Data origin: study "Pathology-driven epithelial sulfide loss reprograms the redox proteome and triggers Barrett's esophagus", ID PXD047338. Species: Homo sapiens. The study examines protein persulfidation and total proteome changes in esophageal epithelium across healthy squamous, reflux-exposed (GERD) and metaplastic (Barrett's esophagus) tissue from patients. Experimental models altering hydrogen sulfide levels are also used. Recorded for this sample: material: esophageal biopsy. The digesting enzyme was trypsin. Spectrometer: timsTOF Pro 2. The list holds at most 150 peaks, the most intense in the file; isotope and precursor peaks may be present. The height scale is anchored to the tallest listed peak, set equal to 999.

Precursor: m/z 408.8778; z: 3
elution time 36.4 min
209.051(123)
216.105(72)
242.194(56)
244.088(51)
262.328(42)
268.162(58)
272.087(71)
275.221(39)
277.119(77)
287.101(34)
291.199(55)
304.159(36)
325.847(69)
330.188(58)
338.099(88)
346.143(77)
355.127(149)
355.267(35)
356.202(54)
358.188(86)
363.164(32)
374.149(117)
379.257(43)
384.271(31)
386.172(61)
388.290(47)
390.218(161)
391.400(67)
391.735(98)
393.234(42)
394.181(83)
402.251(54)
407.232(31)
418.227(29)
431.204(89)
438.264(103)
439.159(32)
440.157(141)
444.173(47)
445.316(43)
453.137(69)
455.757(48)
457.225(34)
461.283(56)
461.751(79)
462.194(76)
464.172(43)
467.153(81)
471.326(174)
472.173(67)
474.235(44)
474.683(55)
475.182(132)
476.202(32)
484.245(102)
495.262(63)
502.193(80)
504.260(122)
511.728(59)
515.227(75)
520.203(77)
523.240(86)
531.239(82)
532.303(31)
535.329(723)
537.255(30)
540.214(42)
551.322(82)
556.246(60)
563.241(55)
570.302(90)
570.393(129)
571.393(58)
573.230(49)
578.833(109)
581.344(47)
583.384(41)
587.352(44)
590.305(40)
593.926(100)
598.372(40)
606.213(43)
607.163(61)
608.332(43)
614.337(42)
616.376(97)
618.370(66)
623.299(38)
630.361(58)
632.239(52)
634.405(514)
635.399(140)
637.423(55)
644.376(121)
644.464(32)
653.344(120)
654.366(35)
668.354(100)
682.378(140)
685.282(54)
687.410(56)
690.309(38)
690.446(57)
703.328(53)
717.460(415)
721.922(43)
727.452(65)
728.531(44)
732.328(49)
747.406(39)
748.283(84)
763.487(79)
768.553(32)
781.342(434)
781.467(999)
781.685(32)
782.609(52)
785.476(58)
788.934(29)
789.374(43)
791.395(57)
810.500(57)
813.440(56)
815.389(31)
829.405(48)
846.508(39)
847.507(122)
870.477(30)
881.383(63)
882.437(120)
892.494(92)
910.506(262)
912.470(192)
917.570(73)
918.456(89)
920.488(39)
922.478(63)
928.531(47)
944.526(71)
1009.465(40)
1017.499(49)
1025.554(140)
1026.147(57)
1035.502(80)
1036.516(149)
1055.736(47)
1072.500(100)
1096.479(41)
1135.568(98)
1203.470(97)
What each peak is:
m/z 388.290: y3
m/z 535.329: y4
m/z 634.405: y5
m/z 781.467: y6
m/z 910.506: y7
m/z 455.757: y7^2
m/z 444.173: b4
m/z 690.309: b6
m/z 471.326: y4-CH4SO
m/z 846.508: y7-CH4SO
m/z 892.494: y7-H2O
m/z 504.260: y8-NH3^2
m/z 1135.568: y9-H2O
m/z 573.230: b5-H2O
m/z 394.181: internal FVM[+15.9949]
m/z 520.203: internal ENEF
Leading candidate: AENEFVM[+15.9949]LKK
Confidence: low
Neutral mass: 1223.612 Da